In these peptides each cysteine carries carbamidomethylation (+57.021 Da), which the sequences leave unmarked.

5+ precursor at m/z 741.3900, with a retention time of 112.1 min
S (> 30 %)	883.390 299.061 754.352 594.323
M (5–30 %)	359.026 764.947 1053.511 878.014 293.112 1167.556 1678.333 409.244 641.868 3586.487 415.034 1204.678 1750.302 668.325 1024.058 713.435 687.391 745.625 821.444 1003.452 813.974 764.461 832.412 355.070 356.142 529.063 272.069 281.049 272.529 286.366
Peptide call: LNKPFLFDTKPLIVQYEVNFQNGIECGGAYVK selected as M+1
Estimated probability: 90%
Modifications: only the fixed ones
Molecular formula: C172H261N41O48S
Intensity explained: 51%
Bond coverage: 12 of 31
Source protein: Calnexin (CANX, P27824)
Protein positions: 135-166
Precursor neutral mass: 3701.914 Da (M+1 peak)
Identified fragments: y3 409.244, y6 594.323, y7 754.352, y8 883.390, y10 1053.511, y11 1167.556, b6 713.435, b10 1204.678, b13 2+ 764.461, b14 2+ 813.974, b15 2+ 878.014, b17 2+ 1024.058, int. YE 293.112

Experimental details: Species of origin: Homo sapiens. The study measures proteins newly made in response to brain-derived neurotrophic factor by combining azidohomoalanine labelling and click-chemistry enrichment (BONCAT) with SILAC (BONLAC). These runs are HEK cell experiments, analysed as BONCAT-enriched and whole-lysate samples in forward and reverse (label swap) SILAC setups, each fractionated by HILIC. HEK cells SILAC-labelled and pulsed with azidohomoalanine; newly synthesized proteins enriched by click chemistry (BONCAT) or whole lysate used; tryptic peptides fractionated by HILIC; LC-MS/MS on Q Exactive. Conditions of this sample: material: cultured cells; fraction: HILIC fraction 14. The peptides come from proteins digested with trypsin. Fragmentation method: HCD.